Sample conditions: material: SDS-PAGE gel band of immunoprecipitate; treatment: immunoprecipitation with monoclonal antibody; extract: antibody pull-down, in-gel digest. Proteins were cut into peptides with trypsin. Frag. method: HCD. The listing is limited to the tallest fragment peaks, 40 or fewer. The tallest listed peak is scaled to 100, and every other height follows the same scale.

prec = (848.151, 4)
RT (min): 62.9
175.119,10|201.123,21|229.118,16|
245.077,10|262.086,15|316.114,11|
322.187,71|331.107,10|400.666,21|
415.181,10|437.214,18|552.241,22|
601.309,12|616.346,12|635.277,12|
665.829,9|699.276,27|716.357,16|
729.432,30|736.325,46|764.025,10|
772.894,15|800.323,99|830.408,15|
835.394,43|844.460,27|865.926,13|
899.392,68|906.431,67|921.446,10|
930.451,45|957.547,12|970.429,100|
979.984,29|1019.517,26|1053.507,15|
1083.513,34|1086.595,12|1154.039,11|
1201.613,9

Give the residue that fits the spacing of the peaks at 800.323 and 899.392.
Subtraction gives 99.069, which matches the residue mass of valine (V) (99.068).

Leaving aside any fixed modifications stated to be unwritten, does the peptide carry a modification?
Yes, oxidation on M18 and oxidation on M25.

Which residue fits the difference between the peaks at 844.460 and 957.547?
Between the peaks lies a gap of 113.087, matching leucine or isoleucine (L/I), for which the residue mass is 113.084.

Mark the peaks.
175.119 y1, 322.187 y2, 437.214 y3, 552.241 y4, 699.276 y5, 800.323 y6, 400.666 y6^2, 899.392 y7, 970.429 y8, 1083.513 y9, 616.346 b5, 729.432 b6, 844.460 b7, 957.547 b8, 1086.595 b9, 1201.613 b10, 601.309 b10^2, 665.829 b11^2, 716.357 b12^2, 772.894 b13^2, 830.408 b14^2, 865.926 b15^2, 930.451 b16^2, 979.984 b17^2, 1053.507 b18^2, 1154.039 b20^2, 635.277 y5-CH4SO, 736.325 y6-CH4SO, 835.394 y7-CH4SO, 906.431 y8-CH4SO, 1019.517 y9-CH4SO, 921.446 b16-H2O^2, 201.123 internal SL, 229.118 internal DL, 245.077 internal ED, 262.086 internal M[+15.9949]N, 316.114 internal DAE, 415.181 internal DAEV

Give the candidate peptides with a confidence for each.
KKMDLIDLEDETIDAEVM[+15.9949]NSLAVTM[+15.9949]DDFR (99%)

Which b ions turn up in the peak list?
b5, b6, b7, b8, b9, b10, b11, b12, b13, b14, b15, b16, b17, b18 and b20.

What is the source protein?
Transitional endoplasmic reticulum ATPase (vcp, Q7ZU99, Danio rerio), residues 425 to 453 (shared; other genes: 1).

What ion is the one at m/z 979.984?
You are looking at b17^2 at m/z 979.984, which corresponds to the first 17 residues (KKMDLIDLEDETIDAEV), charge 2+.

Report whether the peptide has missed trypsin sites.
After K1 and K2; 2 in total.